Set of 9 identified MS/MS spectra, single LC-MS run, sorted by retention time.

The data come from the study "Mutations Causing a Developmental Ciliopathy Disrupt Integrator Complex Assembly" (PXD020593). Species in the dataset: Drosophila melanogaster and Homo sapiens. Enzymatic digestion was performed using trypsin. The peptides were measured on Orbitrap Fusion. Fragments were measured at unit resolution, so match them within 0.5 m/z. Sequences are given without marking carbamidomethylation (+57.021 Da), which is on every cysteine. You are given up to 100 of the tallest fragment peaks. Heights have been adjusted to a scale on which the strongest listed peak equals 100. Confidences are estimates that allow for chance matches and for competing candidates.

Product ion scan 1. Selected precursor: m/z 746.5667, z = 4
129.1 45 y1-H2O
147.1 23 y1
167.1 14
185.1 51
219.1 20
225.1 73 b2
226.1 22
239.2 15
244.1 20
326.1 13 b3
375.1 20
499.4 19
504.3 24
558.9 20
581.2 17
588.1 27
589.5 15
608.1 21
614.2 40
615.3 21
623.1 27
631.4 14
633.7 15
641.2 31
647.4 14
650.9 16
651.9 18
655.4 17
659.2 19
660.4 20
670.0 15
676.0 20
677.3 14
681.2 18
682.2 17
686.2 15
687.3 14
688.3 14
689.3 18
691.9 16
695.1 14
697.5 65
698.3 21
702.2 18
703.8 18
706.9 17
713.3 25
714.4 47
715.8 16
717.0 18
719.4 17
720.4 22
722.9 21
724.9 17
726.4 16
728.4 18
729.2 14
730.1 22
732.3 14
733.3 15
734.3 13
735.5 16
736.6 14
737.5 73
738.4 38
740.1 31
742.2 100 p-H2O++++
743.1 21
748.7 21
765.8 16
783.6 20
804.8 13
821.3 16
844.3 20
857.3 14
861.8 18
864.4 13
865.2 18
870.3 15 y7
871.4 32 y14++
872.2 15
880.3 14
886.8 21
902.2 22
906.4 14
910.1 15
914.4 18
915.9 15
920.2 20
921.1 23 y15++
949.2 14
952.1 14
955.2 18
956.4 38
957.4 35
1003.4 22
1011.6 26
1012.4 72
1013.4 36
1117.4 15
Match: SHTEGGESGGDEVHEMLHSHSEEYTNK
Conf.: fairly high
Runners-up: n/a
PTMs: none; Cleavages seen: 6 of 26; From protein: EG:BACR25B3.9 protein (Klp3A, Q9XZ29); Residues: 513-539; Species: Drosophila melanogaster

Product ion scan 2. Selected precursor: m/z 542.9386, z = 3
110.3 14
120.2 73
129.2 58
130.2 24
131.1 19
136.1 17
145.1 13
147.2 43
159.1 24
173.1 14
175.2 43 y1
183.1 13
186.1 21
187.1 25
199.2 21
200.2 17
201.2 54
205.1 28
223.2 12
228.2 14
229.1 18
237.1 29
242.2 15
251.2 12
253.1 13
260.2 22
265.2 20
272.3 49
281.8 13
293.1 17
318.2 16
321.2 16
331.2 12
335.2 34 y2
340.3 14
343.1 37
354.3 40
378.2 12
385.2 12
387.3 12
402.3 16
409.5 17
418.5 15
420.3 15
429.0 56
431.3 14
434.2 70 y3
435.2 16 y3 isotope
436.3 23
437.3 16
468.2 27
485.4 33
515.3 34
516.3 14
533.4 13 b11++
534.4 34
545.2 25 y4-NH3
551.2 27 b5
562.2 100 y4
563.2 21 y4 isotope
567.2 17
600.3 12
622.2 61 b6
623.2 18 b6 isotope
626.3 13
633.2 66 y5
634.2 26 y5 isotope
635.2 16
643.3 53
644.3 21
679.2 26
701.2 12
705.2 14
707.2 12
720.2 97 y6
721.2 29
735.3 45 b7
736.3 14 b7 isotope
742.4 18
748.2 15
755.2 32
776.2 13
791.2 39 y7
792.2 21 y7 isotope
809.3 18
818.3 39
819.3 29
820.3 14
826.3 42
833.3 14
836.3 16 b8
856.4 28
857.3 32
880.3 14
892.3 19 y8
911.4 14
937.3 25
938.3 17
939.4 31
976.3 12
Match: ANLHDAITASAQVCR
Conf.: high
Runners-up: n/a
PTMs: only the fixed ones; Cleavages seen: 10 of 14; From protein: Serine/threonine-protein kinase polo (polo, P52304); Residues: 332-346; Species: Drosophila melanogaster

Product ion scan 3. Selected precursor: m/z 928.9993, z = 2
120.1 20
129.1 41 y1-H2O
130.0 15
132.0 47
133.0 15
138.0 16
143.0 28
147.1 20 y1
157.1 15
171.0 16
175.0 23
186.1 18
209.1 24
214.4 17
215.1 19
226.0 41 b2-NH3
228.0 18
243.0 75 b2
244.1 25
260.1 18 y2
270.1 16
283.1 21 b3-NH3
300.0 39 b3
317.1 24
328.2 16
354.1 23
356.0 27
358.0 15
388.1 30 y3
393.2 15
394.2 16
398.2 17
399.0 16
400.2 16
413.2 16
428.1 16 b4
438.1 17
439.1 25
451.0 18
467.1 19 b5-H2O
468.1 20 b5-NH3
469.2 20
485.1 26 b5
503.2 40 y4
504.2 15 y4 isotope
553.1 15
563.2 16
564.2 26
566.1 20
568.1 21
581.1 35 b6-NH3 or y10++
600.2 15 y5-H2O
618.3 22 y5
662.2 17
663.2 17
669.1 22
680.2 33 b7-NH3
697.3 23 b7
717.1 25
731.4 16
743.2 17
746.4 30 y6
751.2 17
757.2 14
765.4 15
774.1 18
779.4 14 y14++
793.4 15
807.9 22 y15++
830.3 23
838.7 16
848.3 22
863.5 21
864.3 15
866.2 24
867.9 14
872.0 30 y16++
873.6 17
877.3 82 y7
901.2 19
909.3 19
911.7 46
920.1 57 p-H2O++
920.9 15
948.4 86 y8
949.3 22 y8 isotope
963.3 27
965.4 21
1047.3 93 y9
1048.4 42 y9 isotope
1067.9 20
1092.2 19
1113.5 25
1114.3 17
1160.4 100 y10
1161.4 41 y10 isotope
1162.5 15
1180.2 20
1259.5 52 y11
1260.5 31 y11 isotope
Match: NQGQGLVIVAMQDDKIK
Conf.: high
Runners-up: n/a
PTMs: none; Cleavages seen: 16 of 16; From protein: Eukaryotic translation initiation factor 3 subunit K (eIF3k, Q9W2D9); Residues: 185-201; Species: Drosophila melanogaster

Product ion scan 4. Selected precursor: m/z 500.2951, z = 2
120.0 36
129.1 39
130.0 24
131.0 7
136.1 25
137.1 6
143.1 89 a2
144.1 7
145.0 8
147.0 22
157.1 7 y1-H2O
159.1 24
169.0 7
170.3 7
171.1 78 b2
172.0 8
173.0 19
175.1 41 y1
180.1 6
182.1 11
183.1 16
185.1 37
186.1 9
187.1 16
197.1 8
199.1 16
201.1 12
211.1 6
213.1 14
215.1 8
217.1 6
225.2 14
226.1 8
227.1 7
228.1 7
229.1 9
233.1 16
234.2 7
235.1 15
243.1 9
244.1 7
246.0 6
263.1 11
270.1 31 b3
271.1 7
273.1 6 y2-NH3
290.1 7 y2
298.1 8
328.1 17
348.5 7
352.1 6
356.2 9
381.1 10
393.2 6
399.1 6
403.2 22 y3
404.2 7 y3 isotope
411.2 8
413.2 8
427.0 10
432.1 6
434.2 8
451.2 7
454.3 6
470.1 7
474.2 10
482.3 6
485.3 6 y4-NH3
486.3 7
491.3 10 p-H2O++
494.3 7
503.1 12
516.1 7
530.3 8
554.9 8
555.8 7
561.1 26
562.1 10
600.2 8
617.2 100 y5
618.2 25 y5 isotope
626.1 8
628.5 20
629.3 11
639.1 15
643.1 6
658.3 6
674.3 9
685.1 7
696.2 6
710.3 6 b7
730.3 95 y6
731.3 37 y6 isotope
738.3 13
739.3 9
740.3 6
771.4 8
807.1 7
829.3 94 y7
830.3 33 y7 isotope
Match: AVVLDVIDR
Conf.: high
Runners-up: n/a
PTMs: none; Cleavages seen: 6 of 8; From protein: RE65257p (kin17, Q8SXR2); Residues: 298-306; Species: Drosophila melanogaster

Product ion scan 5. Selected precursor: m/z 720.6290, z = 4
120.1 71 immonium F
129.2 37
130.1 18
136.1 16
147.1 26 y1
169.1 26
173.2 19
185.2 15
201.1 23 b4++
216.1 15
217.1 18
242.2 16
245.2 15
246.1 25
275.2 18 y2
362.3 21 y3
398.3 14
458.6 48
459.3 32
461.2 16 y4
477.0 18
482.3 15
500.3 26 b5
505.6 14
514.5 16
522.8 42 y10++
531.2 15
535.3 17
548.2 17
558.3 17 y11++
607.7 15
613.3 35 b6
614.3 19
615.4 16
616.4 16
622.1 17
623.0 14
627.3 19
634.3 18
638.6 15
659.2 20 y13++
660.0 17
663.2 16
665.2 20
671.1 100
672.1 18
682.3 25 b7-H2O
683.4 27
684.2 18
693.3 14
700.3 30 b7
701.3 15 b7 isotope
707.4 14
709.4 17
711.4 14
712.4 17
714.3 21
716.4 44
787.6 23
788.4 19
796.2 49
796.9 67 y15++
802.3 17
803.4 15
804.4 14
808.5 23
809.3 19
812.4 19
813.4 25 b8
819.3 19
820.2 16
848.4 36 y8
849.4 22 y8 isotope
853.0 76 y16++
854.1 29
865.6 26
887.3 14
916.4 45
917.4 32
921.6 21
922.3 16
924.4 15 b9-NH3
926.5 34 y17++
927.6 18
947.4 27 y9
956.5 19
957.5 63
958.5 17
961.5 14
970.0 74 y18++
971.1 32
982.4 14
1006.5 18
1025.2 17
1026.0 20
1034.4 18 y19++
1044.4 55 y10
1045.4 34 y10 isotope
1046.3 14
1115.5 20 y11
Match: NKGTVISLQSFLCNSDAPVGTTQVSKK
Conf.: high
Runners-up: n/a
PTMs: only the fixed ones; Cleavages seen: 18 of 26; From protein: Eukaryotic initiation factor 4B (eIF4B, Q7PLL3); Residues: 11-37; Species: Drosophila melanogaster

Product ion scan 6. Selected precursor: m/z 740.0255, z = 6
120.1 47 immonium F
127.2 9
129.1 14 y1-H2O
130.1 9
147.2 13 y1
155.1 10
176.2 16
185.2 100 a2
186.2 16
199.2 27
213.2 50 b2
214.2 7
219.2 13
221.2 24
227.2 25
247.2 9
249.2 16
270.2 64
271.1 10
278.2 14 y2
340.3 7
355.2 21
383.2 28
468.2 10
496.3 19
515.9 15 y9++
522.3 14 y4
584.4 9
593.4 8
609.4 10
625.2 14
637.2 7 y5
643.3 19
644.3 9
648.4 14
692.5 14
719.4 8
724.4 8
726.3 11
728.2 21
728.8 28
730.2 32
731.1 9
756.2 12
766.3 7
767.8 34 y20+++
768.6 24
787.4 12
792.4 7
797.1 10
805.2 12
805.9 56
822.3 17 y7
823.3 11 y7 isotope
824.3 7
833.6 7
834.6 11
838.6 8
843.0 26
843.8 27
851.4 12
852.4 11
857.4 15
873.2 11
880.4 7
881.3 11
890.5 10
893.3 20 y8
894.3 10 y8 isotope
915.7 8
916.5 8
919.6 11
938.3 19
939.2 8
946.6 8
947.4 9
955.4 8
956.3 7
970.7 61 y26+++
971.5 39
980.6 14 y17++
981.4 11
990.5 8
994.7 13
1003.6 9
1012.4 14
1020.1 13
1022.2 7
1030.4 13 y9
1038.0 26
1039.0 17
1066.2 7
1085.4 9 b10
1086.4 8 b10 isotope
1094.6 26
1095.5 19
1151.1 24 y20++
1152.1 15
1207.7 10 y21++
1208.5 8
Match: IVFTGEGDHEPESQPGDIIILLDEKEHSTFAHAGQDLMMK
Conf.: high
Runners-up: n/a
PTMs: none; Cleavages seen: 13 of 39; From protein: DnaJ-like-2, isoform A (Droj2, Q9VFV9); Residues: 228-267; Species: Drosophila melanogaster

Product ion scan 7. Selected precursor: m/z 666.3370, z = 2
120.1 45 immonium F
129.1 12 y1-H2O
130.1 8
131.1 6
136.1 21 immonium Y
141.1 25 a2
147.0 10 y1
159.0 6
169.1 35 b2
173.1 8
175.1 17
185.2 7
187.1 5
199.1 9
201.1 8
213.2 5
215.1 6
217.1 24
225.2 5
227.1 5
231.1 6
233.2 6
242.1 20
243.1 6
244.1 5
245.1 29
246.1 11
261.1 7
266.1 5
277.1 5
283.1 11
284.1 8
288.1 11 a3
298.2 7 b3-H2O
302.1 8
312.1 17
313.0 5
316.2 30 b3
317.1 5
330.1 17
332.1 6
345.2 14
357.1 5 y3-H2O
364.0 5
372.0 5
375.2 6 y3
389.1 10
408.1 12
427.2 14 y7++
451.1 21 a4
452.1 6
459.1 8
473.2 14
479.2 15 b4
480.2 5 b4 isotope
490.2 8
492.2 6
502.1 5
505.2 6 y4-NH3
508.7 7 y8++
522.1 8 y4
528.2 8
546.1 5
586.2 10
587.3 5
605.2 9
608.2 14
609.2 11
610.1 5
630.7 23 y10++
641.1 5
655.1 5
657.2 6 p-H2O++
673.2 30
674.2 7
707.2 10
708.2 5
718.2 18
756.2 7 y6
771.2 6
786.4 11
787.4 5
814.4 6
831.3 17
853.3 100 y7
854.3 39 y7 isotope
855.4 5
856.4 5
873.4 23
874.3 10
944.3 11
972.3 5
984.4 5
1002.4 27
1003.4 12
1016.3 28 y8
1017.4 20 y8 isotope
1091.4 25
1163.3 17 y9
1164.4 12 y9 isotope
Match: APFYPFSFEVK
Conf.: high
Runners-up: n/a
PTMs: none; Cleavages seen: 8 of 10; From protein: Protein CLP1 homolog (cbc, Q7K284); Residues: 306-316; Species: Drosophila melanogaster

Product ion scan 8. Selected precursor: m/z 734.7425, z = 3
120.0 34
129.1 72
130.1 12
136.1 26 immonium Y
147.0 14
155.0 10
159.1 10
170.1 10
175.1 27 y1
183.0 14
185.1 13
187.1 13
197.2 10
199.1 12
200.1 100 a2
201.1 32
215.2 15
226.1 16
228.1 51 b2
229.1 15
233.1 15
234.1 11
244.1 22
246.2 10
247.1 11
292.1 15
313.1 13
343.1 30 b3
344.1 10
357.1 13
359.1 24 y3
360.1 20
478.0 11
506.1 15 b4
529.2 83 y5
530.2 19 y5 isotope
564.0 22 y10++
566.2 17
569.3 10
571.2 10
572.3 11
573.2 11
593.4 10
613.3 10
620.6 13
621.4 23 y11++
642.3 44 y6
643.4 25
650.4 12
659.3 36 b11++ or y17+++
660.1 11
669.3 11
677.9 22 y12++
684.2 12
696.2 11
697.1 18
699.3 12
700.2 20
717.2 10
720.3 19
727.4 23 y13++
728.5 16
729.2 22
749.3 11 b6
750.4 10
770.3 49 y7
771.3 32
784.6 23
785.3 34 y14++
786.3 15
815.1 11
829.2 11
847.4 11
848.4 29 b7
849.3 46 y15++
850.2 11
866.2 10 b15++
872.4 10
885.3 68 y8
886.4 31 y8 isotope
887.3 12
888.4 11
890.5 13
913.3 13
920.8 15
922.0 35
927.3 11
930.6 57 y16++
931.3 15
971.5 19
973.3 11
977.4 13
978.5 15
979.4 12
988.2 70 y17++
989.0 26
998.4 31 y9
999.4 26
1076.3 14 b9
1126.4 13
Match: NLDYKDVLDKLDQLGIAIR
Conf.: high
Runners-up: n/a
PTMs: none; Cleavages seen: 16 of 18; From protein: RNA-splicing ligase RtcB homolog (RtcB, Q9VIW7); Residues: 443-461; Species: Drosophila melanogaster

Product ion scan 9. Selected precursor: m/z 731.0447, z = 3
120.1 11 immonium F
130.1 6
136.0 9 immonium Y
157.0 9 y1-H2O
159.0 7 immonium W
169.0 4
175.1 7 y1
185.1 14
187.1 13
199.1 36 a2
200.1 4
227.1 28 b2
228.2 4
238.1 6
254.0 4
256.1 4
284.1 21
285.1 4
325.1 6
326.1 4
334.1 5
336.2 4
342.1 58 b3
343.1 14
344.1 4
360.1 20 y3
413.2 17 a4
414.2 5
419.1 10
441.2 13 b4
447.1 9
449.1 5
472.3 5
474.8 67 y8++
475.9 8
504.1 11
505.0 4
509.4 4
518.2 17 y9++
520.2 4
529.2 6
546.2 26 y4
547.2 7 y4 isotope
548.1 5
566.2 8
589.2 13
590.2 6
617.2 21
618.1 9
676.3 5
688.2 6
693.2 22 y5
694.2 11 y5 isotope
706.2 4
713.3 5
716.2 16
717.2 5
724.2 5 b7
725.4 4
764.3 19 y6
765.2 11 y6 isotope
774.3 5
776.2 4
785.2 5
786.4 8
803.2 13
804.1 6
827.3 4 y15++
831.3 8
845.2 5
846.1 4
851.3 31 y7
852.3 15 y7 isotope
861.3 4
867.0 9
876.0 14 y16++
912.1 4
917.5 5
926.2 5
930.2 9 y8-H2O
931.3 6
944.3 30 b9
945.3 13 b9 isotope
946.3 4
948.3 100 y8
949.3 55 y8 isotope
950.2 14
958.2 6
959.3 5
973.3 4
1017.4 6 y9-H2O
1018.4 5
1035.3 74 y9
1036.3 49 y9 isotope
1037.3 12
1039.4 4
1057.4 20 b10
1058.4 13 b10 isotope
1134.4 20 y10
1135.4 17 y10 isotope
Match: LLDVPADYGLVSPSAFWGQR
Conf.: high
Runners-up: n/a
PTMs: none; Cleavages seen: 15 of 19